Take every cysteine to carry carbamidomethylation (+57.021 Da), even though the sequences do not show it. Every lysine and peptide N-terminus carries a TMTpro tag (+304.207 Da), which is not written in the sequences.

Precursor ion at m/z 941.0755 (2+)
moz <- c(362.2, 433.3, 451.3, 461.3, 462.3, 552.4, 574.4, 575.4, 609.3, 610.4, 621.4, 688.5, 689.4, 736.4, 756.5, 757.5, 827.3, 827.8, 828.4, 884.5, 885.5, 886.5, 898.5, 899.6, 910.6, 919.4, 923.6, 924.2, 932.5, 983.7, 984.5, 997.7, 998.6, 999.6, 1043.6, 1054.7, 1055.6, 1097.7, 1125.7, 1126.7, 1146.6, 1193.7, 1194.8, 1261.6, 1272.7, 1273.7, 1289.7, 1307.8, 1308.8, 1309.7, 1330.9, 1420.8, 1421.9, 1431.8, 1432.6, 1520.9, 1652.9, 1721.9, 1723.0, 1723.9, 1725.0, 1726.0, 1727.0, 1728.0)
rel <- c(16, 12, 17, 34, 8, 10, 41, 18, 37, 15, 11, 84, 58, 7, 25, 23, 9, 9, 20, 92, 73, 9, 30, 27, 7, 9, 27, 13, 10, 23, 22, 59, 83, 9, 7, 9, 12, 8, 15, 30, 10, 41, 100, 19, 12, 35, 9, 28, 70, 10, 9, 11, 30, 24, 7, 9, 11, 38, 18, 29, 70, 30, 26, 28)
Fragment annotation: [(362.2, "b1"), (433.3, "a2 or y1-18"), (451.3, "y1"), (461.3, "b2"), (462.3, "b2 isotope"), (552.4, "y2"), (574.4, "b3"), (575.4, "b3 isotope"), (609.3, "y3"), (610.4, "y3 isotope"), (688.5, "b4"), (756.5, "y4"), (884.5, "y6"), (898.5, "b6"), (983.7, "y7"), (997.7, "b7"), (1054.7, "b8"), (1097.7, "a9"), (1125.7, "b9"), (1193.7, "y9"), (1272.7, "b10"), (1289.7, "y10-18"), (1307.8, "y10"), (1420.8, "y11")]
Leading candidate: GVINPLVGAFGTK [99%]
Formula: C75[13C]14H147N17[15N]4O22
Monoisotopic mass: 1880.1381 Da
Precursor mass error: -0.9 ppm
Explained intensity: 39%
Bond coverage: 11 of 12
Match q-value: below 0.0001
Protein match: Large-conductance mechanosensitive channel (mscL, A0A291Q9N5)
Protein positions: 45-57
Species: Streptomyces formicae
Neutral mass: 1880.136 Da
Residues the ladder does not order: P5-L6

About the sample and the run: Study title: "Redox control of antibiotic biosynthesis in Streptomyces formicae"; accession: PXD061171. Species sampled: Streptomyces formicae. Sample conditions: material: whole-cell biomass; medium: SFM agar; time: 5 days growth. Enzyme: trypsin. Which instrument and fragmentation? Orbitrap Eclipse and CID. Fragment m/z values are accurate only to about 0.5.